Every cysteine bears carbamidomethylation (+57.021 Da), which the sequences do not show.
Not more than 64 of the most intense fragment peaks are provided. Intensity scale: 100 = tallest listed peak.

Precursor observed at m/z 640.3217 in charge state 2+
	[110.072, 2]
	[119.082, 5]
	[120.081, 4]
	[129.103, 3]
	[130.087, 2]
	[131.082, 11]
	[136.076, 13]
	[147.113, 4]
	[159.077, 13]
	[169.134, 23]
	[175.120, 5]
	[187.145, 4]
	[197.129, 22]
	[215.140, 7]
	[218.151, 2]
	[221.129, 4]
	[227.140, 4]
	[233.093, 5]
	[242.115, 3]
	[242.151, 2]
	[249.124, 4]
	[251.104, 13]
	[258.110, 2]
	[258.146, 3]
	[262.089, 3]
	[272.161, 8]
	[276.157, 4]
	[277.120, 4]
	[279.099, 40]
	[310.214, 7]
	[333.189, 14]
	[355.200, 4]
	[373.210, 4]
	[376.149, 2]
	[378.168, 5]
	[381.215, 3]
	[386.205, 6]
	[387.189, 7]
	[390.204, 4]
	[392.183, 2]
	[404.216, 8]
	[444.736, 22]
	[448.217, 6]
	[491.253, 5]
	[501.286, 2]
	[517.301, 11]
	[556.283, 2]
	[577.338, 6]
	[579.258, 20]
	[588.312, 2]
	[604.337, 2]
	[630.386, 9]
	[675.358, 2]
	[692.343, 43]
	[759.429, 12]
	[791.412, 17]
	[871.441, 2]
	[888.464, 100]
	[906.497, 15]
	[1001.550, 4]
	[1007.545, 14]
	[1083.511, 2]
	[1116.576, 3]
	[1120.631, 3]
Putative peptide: YDIPVIMDSAR (very high, 99%)
Formula: C56H90N14O18S; Intensity explained: 61%; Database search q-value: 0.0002; Protein match: Tryptophanase (tnaA, Q9KN05); Location: 220-230; Organism: Vibrio cholerae
Interpreted peaks: 136.076 Imm-Y, 169.134 int. PV-CO, 175.120 y1, 197.129 int. PV, 251.104 a2, 279.099 b2, 310.214 int. IPV, 333.189 y3, 392.183 b3, 444.736 y8²⁺, 448.217 y4, 556.283 int. PVIMD, 579.258 y5, 588.312 b5, 692.343 y6, 791.412 y7, 871.441 y8-NH3, 888.464 y8, 1001.550 y9, 1116.576 y10
Probably mixed in: SALTFEIIQEK, charge 2, m/z 639.85; its peaks: 147.113 y1, 159.077 b2, 272.161 b3, 276.157 y2, 373.210 b4, 404.216 y3, 517.301 y4, 630.386 y5, 759.429 y6, 906.497 y7, 1007.545 y8, 1120.631 y9

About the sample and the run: The sample is from Vibrio cholerae O1 biovar El Tor str. N16961. Sample details: strain: N16961; material: membrane fraction; fraction: gel band 10. The enzyme used for digestion was trypsin. Source instrument: Orbitrap Fusion Lumos.